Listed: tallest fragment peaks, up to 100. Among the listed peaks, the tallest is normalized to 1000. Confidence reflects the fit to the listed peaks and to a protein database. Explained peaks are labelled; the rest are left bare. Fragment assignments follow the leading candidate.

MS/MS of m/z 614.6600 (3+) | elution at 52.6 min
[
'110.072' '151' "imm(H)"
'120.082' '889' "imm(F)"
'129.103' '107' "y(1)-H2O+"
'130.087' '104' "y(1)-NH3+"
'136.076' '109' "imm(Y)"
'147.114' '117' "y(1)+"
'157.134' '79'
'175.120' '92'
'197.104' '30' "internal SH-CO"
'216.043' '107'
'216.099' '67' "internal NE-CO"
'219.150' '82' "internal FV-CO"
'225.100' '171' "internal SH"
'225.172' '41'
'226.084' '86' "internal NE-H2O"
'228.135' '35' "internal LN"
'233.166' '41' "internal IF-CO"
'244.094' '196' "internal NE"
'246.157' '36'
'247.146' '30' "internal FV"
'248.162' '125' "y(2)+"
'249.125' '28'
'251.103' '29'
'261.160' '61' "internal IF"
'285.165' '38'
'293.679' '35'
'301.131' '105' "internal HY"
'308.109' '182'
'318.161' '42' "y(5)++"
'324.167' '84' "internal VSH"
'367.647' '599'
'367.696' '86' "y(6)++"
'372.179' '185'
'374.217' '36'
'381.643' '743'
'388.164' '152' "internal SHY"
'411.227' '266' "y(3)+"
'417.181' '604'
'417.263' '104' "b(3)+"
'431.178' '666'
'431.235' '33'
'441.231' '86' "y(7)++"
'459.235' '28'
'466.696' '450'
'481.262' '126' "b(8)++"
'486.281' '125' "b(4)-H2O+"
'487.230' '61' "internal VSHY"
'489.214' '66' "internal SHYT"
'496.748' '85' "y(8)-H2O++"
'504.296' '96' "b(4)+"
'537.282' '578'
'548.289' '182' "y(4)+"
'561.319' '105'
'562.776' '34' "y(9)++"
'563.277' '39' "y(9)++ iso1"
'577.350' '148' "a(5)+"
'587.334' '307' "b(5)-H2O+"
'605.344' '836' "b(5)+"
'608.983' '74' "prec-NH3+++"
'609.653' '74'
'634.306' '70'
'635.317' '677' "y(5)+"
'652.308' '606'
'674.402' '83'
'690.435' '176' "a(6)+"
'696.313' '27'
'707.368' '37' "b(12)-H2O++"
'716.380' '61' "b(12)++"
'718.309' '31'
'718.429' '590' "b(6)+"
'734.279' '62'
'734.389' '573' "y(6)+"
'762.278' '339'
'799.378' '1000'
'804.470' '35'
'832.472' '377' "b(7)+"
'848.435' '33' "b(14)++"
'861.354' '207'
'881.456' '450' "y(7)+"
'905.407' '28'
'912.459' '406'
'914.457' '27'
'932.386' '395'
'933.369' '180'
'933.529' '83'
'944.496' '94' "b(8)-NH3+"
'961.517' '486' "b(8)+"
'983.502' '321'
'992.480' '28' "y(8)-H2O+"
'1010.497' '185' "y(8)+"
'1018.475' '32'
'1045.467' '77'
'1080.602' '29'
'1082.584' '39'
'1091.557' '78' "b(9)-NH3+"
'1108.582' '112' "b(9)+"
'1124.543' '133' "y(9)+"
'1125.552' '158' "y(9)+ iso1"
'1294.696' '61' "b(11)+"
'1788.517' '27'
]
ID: RIFSTLNEFVSHYTK (almost certain)
PTMs: none
Molecular formula: C85H128N22O24
Theoretical neutral mass: 1840.9472 Da
Bond coverage: 12 of 14
Source protein: Tyrosine-protein kinase FRK (FRK, P42685)
Location: 181-195
Species: Homo sapiens
Precursor neutral mass: 1840.958 Da
Order taken from the database: R1-F3

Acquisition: organism=Homo sapiens. Enzyme: trypsin. Fragmentation technique: HCD.